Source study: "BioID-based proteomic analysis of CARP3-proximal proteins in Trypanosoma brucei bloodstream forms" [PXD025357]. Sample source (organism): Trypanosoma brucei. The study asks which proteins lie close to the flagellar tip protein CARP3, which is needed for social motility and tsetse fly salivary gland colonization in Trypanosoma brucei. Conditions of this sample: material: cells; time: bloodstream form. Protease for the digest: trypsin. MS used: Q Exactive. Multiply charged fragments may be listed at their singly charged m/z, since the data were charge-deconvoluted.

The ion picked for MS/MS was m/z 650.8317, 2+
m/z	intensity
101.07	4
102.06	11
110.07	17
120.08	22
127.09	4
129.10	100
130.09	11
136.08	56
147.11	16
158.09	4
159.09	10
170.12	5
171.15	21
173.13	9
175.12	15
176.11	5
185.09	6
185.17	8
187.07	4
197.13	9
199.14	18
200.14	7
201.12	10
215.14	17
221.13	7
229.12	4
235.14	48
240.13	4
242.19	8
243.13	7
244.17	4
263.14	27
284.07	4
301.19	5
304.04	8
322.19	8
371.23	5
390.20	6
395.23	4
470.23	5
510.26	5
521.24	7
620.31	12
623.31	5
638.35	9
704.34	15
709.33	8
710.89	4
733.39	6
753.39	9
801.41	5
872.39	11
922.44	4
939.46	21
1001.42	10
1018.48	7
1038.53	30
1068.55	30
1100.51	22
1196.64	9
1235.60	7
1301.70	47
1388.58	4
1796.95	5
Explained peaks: 147.11 (y(1)); 395.23 (y(3)); 510.26 (y(4)); 638.35 (y(5)); 753.39 (y(6)); 939.46 (y(7)); 470.23 (y(7)^2); 1038.53 (y(8)); 263.14 (b(2)); 129.10 (y(1)-18); 130.09 (y(1)-17); 922.44 (y(7)-17); 235.14 (a(2)); 120.08 (imm F); 136.08 (imm Y); 159.09 (imm W)
Potential peptides:
* YVVWDKDFTK - 0.99
Calculated monoisotopic mass: 1299.6499 Da; Precursor mass error: -0.8 ppm; Intensity explained: 45%; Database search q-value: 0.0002; Source protein: Coatomer subunit alpha (Tb04.5D20.570, Q57UT0); Protein's organism: Trypanosoma brucei